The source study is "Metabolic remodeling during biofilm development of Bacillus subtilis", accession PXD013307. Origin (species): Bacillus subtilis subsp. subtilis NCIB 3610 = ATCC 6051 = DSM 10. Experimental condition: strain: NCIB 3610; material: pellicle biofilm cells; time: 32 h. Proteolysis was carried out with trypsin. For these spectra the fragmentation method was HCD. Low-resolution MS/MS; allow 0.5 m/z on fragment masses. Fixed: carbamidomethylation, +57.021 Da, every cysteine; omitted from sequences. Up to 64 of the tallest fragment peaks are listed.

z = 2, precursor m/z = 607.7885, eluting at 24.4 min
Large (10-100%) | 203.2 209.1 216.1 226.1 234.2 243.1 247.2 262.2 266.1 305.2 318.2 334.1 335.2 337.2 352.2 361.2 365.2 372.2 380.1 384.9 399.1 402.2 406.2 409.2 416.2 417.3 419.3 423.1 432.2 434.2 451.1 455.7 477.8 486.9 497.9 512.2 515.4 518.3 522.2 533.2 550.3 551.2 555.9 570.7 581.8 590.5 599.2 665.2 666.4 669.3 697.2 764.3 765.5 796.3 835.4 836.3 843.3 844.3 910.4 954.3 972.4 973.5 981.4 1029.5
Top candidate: NKETGEFFDK - 99%
Modified residues: none
Formula: C54H79N13O19
Error: +0.8 ppm
Bond coverage: 4 of 9
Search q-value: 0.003
Protein match: N-acetyl-S-(2-succino)cysteine monooxygenase (scmK, P54950)
Position in protein: 175-184
Protein's organism: Bacillus subtilis
Observed mass: 1213.562 Da
Interpreted peaks: 226.1: b2-NH3, 243.1: b2, 262.2: y2, 372.2: b3, 409.2: y3, 486.9: y8++, 512.2: b5-H2O, 599.2: prec-H2O++, 843.3: y7, 844.3: y7 M+1, 954.3: y8-H2O, 972.4: y8, 973.5: y8 M+1